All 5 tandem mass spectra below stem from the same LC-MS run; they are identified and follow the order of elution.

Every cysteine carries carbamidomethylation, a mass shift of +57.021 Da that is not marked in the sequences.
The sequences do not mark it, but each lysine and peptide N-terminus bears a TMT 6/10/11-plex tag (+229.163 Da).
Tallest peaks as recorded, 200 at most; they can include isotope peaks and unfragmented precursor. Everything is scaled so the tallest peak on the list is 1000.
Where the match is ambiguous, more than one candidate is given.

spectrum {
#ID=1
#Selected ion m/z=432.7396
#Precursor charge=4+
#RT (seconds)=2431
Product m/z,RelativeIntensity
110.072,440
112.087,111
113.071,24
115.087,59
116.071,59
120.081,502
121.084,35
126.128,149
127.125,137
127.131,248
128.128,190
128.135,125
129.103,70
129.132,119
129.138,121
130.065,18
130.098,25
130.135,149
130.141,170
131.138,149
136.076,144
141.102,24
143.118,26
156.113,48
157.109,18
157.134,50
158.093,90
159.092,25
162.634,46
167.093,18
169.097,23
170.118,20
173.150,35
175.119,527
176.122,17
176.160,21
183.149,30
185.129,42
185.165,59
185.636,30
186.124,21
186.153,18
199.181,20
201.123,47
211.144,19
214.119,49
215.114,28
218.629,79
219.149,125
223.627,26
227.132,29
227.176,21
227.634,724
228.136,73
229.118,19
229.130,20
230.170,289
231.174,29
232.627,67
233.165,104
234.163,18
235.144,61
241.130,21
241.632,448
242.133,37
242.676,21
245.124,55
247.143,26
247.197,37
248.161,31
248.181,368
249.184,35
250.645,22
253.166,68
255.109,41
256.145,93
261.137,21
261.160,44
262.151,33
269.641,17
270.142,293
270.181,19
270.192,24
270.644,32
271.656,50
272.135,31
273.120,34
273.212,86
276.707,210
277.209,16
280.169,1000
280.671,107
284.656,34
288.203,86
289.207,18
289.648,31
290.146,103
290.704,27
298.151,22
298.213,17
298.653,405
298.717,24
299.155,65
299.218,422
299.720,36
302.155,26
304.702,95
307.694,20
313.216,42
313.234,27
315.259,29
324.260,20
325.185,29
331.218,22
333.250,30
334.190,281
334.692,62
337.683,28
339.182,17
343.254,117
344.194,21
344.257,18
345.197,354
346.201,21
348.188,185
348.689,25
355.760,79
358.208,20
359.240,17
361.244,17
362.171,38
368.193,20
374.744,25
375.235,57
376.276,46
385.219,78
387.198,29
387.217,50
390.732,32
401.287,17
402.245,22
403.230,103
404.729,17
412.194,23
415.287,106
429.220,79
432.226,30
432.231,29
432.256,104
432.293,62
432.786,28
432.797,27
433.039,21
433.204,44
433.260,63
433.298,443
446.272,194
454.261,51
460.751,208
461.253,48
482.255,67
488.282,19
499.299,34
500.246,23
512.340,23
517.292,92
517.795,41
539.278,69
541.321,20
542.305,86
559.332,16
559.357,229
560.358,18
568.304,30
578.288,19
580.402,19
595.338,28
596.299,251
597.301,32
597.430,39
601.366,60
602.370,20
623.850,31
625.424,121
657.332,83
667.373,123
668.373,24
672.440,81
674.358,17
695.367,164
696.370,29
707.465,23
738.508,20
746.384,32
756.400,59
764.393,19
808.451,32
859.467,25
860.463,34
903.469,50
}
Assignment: DHGGVIFVDLRDR
How sure: very strong
Peaks accounted for: 175.119 is y(1), 290.146 is y(2), 223.627 is y(3)^2+, 559.332 is y(4), 280.169 is y(4)^2+, 674.358 is y(5), 337.683 is y(5)^2+, 387.217 is y(6)^2+, 460.751 is y(7)^2+, 517.292 is y(8)^2+, 595.338 is y(10)^2+, 623.850 is y(11)^2+, 345.197 is b(1), 482.255 is b(2), 241.632 is b(2)^2+, 539.278 is b(3), 270.142 is b(3)^2+, 596.299 is b(4), 298.653 is b(4)^2+, 695.367 is b(5), 348.188 is b(5)^2+, 808.451 is b(6), 404.729 is b(6)^2+, 157.109 is y(1)-H2O, 158.093 is y(1)-NH3, 272.135 is y(2)-H2O, 273.120 is y(2)-NH3, 429.220 is y(3)-NH3, 215.114 is y(3)-NH3^2+, 541.321 is y(4)-H2O, 542.305 is y(4)-NH3, 271.656 is y(4)-NH3^2+, 657.332 is y(5)-NH3, 756.400 is y(6)-NH3, 903.469 is y(7)-NH3, 232.627 is b(2)-H2O^2+, 261.137 is b(3)-H2O^2+, 578.288 is b(4)-H2O, 289.648 is b(4)-H2O^2+, 339.182 is b(5)-H2O^2+, 454.261 is a(2), 568.304 is a(4), 667.373 is a(5), 201.123 is internal-DL-CO, 214.119 is internal-GGV, 219.149 is internal-FV-CO, 229.118 is internal-DL, 233.165 is internal-IF-CO, 247.143 is internal-FV, 261.160 is internal-IF, 270.181 is internal-GVI, 270.192 is internal-LR, 362.171 is internal-FVD, 385.219 is internal-DLR, 500.246 is internal-DLRD, 110.072 is imm(H), 112.087 is imm(R-NH3), 120.081 is imm(F), 230.170 is tag ion, 126.128 is tag reporter, 127.125 is tag reporter, 127.131 is tag reporter, 128.128 is tag reporter, 128.135 is tag reporter, 129.132 is tag reporter, 129.138 is tag reporter, 130.135 is tag reporter, 130.141 is tag reporter, 131.138 is tag reporter, 121.084 is imm(F) 13C, 176.122 is y(1) 13C, 231.174 is tag ion 13C, 242.133 is b(2)^2+ 13C, 270.644 is b(3)^2+ 13C, 280.671 is y(4)^2+ 13C, 299.155 is b(4)^2+ 13C, 346.201 is b(1) 13C, 348.689 is b(5)^2+ 13C, 461.253 is y(7)^2+ 13C, 517.795 is y(8)^2+ 13C, 597.301 is b(4) 13C, 668.373 is a(5) 13C, 696.370 is b(5) 13C

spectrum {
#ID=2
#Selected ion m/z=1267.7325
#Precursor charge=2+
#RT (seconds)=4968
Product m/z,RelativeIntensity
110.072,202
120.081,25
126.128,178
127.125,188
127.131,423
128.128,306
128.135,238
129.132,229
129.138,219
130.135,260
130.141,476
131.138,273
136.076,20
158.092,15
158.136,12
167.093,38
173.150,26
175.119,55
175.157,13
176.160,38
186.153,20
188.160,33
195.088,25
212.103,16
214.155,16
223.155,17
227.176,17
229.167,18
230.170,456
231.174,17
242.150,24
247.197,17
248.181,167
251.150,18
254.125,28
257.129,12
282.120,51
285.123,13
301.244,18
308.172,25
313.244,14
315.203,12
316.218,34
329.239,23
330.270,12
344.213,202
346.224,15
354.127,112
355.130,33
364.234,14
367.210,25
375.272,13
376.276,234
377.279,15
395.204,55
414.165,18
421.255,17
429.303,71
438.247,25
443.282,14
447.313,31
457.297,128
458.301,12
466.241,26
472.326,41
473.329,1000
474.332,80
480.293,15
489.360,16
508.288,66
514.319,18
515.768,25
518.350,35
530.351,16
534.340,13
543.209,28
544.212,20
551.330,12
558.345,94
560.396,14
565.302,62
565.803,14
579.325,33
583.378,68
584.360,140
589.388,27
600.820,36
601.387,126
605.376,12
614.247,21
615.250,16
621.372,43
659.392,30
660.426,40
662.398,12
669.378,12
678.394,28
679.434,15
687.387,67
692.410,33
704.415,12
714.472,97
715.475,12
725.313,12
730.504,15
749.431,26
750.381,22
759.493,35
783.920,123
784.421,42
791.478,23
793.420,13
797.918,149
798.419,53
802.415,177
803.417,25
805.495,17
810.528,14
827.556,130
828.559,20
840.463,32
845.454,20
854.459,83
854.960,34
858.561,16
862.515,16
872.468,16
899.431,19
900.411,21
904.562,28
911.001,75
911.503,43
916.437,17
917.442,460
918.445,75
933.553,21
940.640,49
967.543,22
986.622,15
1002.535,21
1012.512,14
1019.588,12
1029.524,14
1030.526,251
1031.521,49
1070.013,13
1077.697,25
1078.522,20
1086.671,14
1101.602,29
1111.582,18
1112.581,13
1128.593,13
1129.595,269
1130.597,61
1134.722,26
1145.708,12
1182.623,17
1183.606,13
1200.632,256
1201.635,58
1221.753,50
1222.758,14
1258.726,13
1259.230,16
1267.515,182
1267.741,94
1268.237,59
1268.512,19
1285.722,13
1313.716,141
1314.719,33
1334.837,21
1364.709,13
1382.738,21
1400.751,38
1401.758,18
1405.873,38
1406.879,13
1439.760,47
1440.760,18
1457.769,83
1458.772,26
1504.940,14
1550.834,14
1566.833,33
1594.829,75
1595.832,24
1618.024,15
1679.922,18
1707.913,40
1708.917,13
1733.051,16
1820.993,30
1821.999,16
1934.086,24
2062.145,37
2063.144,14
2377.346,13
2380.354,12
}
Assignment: NLTEDDLVAISGHILLQPK
How sure: very strong
Peaks accounted for: 376.276 is y(1), 473.329 is y(2), 601.387 is y(3), 714.472 is y(4), 827.556 is y(5), 940.640 is y(6), 1077.697 is y(7), 1134.722 is y(8), 1221.753 is y(9), 1334.837 is y(10), 1405.873 is y(11), 1504.940 is y(12), 1618.024 is y(13), 1733.051 is y(14), 344.213 is b(1), 457.297 is b(2), 558.345 is b(3), 687.387 is b(4), 802.415 is b(5), 917.442 is b(6), 1030.526 is b(7), 1129.595 is b(8), 1200.632 is b(9), 1313.716 is b(10), 1400.751 is b(11), 1457.769 is b(12), 1594.829 is b(13), 797.918 is b(13)^2+, 1707.913 is b(14), 854.459 is b(14)^2+, 1820.993 is b(15), 911.001 is b(15)^2+, 1934.086 is b(16), 967.543 is b(16)^2+, 2062.145 is b(17), 583.378 is y(3)-H2O, 584.360 is y(3)-NH3, 810.528 is y(5)-NH3, 669.378 is b(4)-H2O, 899.431 is b(6)-H2O, 900.411 is b(6)-NH3, 1012.512 is b(7)-H2O, 1111.582 is b(8)-H2O, 1182.623 is b(9)-H2O, 1183.606 is b(9)-NH3, 1382.738 is b(11)-H2O, 1439.760 is b(12)-H2O, 845.454 is b(14)-H2O^2+, 316.218 is a(1), 429.303 is a(2), 530.351 is a(3), 659.392 is a(4), 1002.535 is a(7), 1101.602 is a(8), 1285.722 is a(10), 1566.833 is a(13), 1679.922 is a(14), 1258.726 is precursor-H2O^2+, 1267.741 is precursor^2+, 167.093 is internal-GH-CO, 195.088 is internal-GH, 214.155 is internal-LQ-CO, 223.155 is internal-HI-CO, 227.176 is internal-IL, 242.150 is internal-LQ, 251.150 is internal-HI, 282.120 is internal-SGH, 308.172 is internal-GHI, 364.234 is internal-HIL, 395.204 is internal-ISGH, 421.255 is internal-GHIL, 110.072 is imm(H), 230.170 is tag ion, 126.128 is tag reporter, 127.125 is tag reporter, 127.131 is tag reporter, 128.128 is tag reporter, 128.135 is tag reporter, 129.132 is tag reporter, 129.138 is tag reporter, 130.135 is tag reporter, 130.141 is tag reporter, 131.138 is tag reporter, 231.174 is tag ion 13C, 377.279 is y(1) 13C, 458.301 is b(2) 13C, 474.332 is y(2) 13C, 715.475 is y(4) 13C, 798.419 is b(13)^2+ 13C, 803.417 is b(5) 13C, 828.559 is y(5) 13C, 854.960 is b(14)^2+ 13C, 911.503 is b(15)^2+ 13C, 918.445 is b(6) 13C, 1031.521 is b(7) 13C, 1112.581 is b(8)-H2O 13C, 1130.597 is b(8) 13C, 1201.635 is b(9) 13C, 1222.758 is y(9) 13C, 1259.230 is precursor-H2O^2+ 13C, 1268.237 is precursor^2+ 13C, 1314.719 is b(10) 13C, 1401.758 is b(11) 13C, 1406.879 is y(11) 13C, 1440.760 is b(12)-H2O 13C, 1458.772 is b(12) 13C, 1595.832 is b(13) 13C, 1708.917 is b(14) 13C, 1821.999 is b(15) 13C, 2063.144 is b(17) 13C

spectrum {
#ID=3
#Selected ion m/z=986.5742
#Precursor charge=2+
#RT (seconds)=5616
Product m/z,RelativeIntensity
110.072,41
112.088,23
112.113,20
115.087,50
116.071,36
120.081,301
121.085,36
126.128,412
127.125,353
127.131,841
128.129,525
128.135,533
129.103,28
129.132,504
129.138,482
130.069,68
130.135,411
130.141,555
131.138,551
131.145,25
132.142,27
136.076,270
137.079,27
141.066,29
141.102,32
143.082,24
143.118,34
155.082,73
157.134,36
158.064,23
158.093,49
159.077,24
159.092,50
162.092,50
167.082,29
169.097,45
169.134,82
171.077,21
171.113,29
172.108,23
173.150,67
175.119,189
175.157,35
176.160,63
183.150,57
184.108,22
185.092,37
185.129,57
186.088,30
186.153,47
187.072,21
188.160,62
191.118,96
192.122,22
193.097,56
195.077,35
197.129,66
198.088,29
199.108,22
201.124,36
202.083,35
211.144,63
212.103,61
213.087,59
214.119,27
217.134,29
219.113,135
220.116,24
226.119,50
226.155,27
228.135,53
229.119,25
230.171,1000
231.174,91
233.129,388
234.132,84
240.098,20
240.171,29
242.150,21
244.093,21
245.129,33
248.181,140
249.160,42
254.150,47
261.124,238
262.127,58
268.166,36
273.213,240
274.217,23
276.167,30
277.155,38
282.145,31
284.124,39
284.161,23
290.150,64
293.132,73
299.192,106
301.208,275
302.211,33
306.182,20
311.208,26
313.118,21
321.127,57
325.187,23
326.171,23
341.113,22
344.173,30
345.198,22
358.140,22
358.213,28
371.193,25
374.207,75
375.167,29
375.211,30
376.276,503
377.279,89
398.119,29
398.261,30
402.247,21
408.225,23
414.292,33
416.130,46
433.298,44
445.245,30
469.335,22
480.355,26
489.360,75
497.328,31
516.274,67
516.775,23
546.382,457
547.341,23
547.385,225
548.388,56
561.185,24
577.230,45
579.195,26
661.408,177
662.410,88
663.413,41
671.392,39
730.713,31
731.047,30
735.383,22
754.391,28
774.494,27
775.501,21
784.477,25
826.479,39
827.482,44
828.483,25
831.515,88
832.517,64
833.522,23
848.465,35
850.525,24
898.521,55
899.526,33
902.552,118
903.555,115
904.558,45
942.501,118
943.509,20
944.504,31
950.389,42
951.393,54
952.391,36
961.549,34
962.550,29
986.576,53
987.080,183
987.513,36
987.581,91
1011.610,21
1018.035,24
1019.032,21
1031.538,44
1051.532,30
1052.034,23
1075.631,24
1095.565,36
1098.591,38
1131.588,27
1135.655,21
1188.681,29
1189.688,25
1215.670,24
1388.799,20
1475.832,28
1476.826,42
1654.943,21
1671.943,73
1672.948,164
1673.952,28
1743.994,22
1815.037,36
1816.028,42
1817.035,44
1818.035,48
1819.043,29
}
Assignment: APVSSLNILLSSTVWR
How sure: strong
Peaks accounted for: 175.119 is y(1), 735.383 is y(6), 848.465 is y(7), 961.549 is y(8), 1188.681 is y(10), 1388.799 is y(12), 1475.832 is y(13), 1671.943 is y(15), 301.208 is b(1), 398.261 is b(2), 497.328 is b(3), 671.392 is b(5), 784.477 is b(6), 898.521 is b(7), 1011.610 is b(8), 158.093 is y(1)-NH3, 344.173 is y(2)-NH3, 273.213 is a(1), 469.335 is a(3), 986.576 is precursor^2+, 112.088 is imm(R-NH3), 159.092 is imm(W), 230.171 is tag ion, 126.128 is tag reporter, 127.125 is tag reporter, 127.131 is tag reporter, 128.129 is tag reporter, 128.135 is tag reporter, 129.132 is tag reporter, 129.138 is tag reporter, 130.135 is tag reporter, 130.141 is tag reporter, 131.138 is tag reporter, 131.145 is tag reporter, 132.142 is tag reporter 13C, 231.174 is tag ion 13C, 274.217 is a(1) 13C, 302.211 is b(1) 13C, 899.526 is b(7) 13C, 962.550 is y(8) 13C, 1189.688 is y(10) 13C, 1476.826 is y(13) 13C

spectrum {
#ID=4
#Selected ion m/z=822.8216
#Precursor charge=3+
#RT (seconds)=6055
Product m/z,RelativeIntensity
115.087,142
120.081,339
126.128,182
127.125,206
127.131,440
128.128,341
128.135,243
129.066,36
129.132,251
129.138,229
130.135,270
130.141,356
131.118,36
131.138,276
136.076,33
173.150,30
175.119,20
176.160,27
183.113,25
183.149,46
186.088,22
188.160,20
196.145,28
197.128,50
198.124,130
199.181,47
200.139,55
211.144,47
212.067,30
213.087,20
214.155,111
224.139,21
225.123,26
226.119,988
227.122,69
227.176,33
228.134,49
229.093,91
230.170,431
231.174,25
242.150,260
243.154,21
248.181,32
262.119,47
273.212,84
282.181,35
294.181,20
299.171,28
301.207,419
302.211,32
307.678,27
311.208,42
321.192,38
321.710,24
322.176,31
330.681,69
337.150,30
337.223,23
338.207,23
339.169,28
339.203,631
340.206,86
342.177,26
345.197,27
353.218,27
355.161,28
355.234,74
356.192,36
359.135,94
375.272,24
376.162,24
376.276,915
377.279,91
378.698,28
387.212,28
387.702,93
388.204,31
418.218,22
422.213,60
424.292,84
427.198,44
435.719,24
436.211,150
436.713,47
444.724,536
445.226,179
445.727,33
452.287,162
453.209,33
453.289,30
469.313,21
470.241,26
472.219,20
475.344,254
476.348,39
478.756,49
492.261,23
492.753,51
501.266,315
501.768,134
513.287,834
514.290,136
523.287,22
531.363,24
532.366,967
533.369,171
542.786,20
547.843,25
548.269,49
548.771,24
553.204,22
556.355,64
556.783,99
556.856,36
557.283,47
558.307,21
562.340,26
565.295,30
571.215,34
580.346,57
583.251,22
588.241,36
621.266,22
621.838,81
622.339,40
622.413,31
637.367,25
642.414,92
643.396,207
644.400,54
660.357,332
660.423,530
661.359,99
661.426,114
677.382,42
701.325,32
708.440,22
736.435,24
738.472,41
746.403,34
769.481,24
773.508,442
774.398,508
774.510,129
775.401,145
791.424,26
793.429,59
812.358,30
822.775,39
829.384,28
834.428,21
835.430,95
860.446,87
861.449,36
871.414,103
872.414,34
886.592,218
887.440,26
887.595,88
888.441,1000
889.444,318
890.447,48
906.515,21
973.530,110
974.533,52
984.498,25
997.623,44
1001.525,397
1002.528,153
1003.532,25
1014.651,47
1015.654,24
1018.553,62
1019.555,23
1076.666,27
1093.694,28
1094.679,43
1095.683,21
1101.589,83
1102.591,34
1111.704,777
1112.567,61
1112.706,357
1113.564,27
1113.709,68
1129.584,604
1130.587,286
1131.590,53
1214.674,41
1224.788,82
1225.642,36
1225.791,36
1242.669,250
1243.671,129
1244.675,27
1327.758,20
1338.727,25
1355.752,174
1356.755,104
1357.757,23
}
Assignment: APDFNNLQILPQLLQGVK
How sure: very strong
Peaks accounted for: 376.276 is y(1), 475.344 is y(2), 532.366 is y(3), 660.423 is y(4), 773.508 is y(5), 886.592 is y(6), 1014.651 is y(7), 1111.704 is y(8), 556.355 is y(8)^2+, 1224.788 is y(9), 301.207 is b(1), 513.287 is b(3), 660.357 is b(4), 774.398 is b(5), 888.441 is b(6), 1001.525 is b(7), 1129.584 is b(8), 1242.669 is b(9), 1355.752 is b(10), 642.414 is y(4)-H2O, 643.396 is y(4)-NH3, 997.623 is y(7)-NH3, 1094.679 is y(8)-NH3, 547.843 is y(8)-NH3^2+, 871.414 is b(6)-NH3, 984.498 is b(7)-NH3, 1112.567 is b(8)-NH3, 1225.642 is b(9)-NH3, 1338.727 is b(10)-NH3, 273.212 is a(1), 746.403 is a(5), 860.446 is a(6), 973.530 is a(7), 1101.589 is a(8), 1214.674 is a(9), 1327.758 is a(10), 183.149 is internal-LP-CO, 186.088 is internal-QG, 198.124 is internal-PQ-CO, 199.181 is internal-IL-CO, 200.139 is internal-NL-CO, 211.144 is internal-LP, 213.087 is internal-PD, 214.155 is internal-LQ-CO, 226.119 is internal-PQ, 227.176 is internal-IL, 228.134 is internal-NL, 229.093 is internal-NN, 242.150 is internal-LQ, 262.119 is internal-FN, 299.171 is internal-LQG, 339.203 is internal-LPQ, 342.177 is internal-NNL, 355.234 is internal-LQI, 356.192 is internal-NLQ, 376.162 is internal-FNN, 452.287 is internal-QILP, 580.346 is internal-PQLLQ, 588.241 is internal-PDFNN, 637.367 is internal-PQLLQG, 701.325 is internal-PDFNNL, 120.081 is imm(F), 230.170 is tag ion, 126.128 is tag reporter, 127.125 is tag reporter, 127.131 is tag reporter, 128.128 is tag reporter, 128.135 is tag reporter, 129.132 is tag reporter, 129.138 is tag reporter, 130.135 is tag reporter, 130.141 is tag reporter, 131.138 is tag reporter, 227.122 is internal-PQ 13C, 231.174 is tag ion 13C, 243.154 is internal-LQ 13C, 302.211 is b(1) 13C, 340.206 is internal-LPQ 13C, 377.279 is y(1) 13C, 453.289 is internal-QILP 13C, 476.348 is y(2) 13C, 514.290 is b(3) 13C, 533.369 is y(3) 13C, 556.856 is y(8)^2+ 13C, 644.400 is y(4)-NH3 13C, 661.359 is b(4) 13C, 661.426 is y(4) 13C, 774.510 is y(5) 13C, 775.401 is b(5) 13C, 861.449 is a(6) 13C, 872.414 is b(6)-NH3 13C, 887.595 is y(6) 13C, 889.444 is b(6) 13C, 890.447 is b(6) 13C2, 974.533 is a(7) 13C, 1002.528 is b(7) 13C, 1003.532 is b(7) 13C2, 1015.654 is y(7) 13C, 1095.683 is y(8)-NH3 13C, 1102.591 is a(8) 13C, 1112.706 is y(8) 13C, 1113.564 is b(8)-NH3 13C, 1113.709 is y(8) 13C2, 1130.587 is b(8) 13C, 1131.590 is b(8) 13C2, 1225.791 is y(9) 13C, 1243.671 is b(9) 13C, 1244.675 is b(9) 13C2, 1356.755 is b(10) 13C, 1357.757 is b(10) 13C2

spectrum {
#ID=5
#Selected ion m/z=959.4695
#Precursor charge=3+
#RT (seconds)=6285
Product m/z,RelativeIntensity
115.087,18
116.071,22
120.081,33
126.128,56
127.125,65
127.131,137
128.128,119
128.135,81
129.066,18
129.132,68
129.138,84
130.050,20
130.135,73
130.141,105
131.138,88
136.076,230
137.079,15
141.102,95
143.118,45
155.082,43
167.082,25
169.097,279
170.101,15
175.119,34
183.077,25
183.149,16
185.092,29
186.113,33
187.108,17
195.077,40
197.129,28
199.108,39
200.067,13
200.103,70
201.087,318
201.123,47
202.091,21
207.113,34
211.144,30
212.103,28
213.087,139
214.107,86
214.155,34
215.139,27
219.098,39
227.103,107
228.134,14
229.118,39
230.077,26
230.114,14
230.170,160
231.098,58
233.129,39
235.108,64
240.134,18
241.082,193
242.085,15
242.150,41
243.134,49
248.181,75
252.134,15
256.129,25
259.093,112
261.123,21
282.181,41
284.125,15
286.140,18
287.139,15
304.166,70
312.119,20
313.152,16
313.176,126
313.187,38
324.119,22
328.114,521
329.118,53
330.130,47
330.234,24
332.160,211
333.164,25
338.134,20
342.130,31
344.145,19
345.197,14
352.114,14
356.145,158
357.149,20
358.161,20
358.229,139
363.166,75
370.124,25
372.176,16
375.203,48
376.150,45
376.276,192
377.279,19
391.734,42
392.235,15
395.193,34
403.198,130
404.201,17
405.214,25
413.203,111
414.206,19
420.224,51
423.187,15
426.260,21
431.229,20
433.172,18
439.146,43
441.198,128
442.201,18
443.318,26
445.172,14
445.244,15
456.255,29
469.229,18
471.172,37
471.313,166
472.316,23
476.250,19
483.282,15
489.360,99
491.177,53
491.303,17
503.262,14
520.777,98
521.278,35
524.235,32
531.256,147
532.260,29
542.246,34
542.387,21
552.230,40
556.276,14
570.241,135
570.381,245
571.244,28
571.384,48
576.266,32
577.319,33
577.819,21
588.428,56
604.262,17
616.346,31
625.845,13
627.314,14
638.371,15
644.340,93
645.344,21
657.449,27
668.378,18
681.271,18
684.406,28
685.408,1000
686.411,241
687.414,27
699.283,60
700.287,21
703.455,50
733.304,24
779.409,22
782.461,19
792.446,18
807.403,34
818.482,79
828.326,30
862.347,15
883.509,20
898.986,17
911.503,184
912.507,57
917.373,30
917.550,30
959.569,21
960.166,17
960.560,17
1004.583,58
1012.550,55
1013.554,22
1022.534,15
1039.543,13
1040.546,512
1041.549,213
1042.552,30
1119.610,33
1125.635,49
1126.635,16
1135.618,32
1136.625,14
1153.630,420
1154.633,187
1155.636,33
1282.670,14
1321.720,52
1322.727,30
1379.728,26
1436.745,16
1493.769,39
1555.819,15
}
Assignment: QLVDPEELPAYAQLYPDDLEEEA
How sure: strong
Peaks accounted for: 219.098 is y(2), 917.373 is y(8), 358.229 is b(1), 471.313 is b(2), 570.381 is b(3), 685.408 is b(4), 782.461 is b(5), 911.503 is b(6), 1040.546 is b(7), 1153.630 is b(8), 1321.720 is b(10), 1555.819 is b(12), 201.087 is y(2)-H2O, 330.130 is y(3)-H2O, 668.378 is b(4)-NH3, 1022.534 is b(7)-H2O, 1135.618 is b(8)-H2O, 330.234 is a(1), 443.318 is a(2), 542.387 is a(3), 883.509 is a(6), 1012.550 is a(7), 1125.635 is a(8), 282.181 is internal-LPA, 313.187 is internal-AQL, 324.119 is internal-DPE-H2O, 328.114 is internal-PDD, 332.160 is internal-PAY, 338.134 is internal-PEE-H2O, 342.130 is internal-DPE, 344.145 is internal-DDL, 356.145 is internal-PEE, 358.161 is internal-DLE, 363.166 is internal-YAQ, 372.176 is internal-EEL, 376.150 is internal-YPD, 403.198 is internal-PAYA, 405.214 is internal-QLY, 441.198 is internal-VDPE, 445.244 is internal-LPAY, 469.229 is internal-PEEL, 471.172 is internal-DPEE, 476.250 is internal-YAQL, 491.177 is internal-YPDD, 531.256 is internal-PAYAQ, 570.241 is internal-PDDLE, 644.340 is internal-PAYAQL, 699.283 is internal-PDDLEE, 136.076 is imm(Y), 230.170 is tag ion, 126.128 is tag reporter, 127.125 is tag reporter, 127.131 is tag reporter, 128.128 is tag reporter, 128.135 is tag reporter, 129.132 is tag reporter, 129.138 is tag reporter, 130.135 is tag reporter, 130.141 is tag reporter, 131.138 is tag reporter, 137.079 is imm(Y) 13C, 202.091 is y(2)-H2O 13C, 329.118 is internal-PDD 13C, 333.164 is internal-PAY 13C, 357.149 is internal-PEE 13C, 404.201 is internal-PAYA 13C, 442.201 is internal-VDPE 13C, 472.316 is b(2) 13C, 532.260 is internal-PAYAQ 13C, 571.244 is internal-PDDLE 13C, 571.384 is b(3) 13C, 645.344 is internal-PAYAQL 13C, 686.411 is b(4) 13C, 687.414 is b(4) 13C2, 700.287 is internal-PDDLEE 13C, 912.507 is b(6) 13C, 1013.554 is a(7) 13C, 1041.549 is b(7) 13C, 1042.552 is b(7) 13C2, 1126.635 is a(8) 13C, 1136.625 is b(8)-H2O 13C, 1154.633 is b(8) 13C, 1155.636 is b(8) 13C2, 1322.727 is b(10) 13C

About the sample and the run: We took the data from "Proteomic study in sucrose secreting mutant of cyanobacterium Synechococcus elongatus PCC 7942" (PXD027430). Sample origin: Synechococcus elongatus PCC 7942 = FACHB-805. Sample details: strain: PCC 7942. Proteins were digested with trypsin. For these measurements the instrument was Q Exactive HF.